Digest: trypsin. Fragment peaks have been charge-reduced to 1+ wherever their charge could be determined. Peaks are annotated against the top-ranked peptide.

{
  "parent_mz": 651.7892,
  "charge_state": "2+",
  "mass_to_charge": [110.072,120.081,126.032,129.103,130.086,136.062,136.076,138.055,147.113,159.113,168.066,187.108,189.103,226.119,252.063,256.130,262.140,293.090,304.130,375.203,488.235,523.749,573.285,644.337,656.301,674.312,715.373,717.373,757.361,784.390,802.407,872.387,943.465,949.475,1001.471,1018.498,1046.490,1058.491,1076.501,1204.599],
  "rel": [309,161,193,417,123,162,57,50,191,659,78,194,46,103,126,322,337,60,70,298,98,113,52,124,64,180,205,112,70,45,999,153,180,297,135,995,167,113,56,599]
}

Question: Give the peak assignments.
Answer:
- y1 +K, 147.113
- y2 +D, 262.140
- y4 +PE, 488.235
- y5 +R, 644.337
- y6 +A, 715.373
- y7 +S, 802.407
- y8 +F, 949.475
- b2 +SV, 187.108
- y1-H2O, 129.103
- y1-NH3, 130.086
- y7-H2O, 784.390
- y9-H3PO4, 1018.498
- b3-H3PO4, 256.130
- b7-H3PO4, 717.373
- b9-H3PO4, 943.465
- b10-H3PO4, 1058.491
- a2, 159.113
- imm F, 120.081

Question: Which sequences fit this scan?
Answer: SVS(ph)FSARPEDK (98%)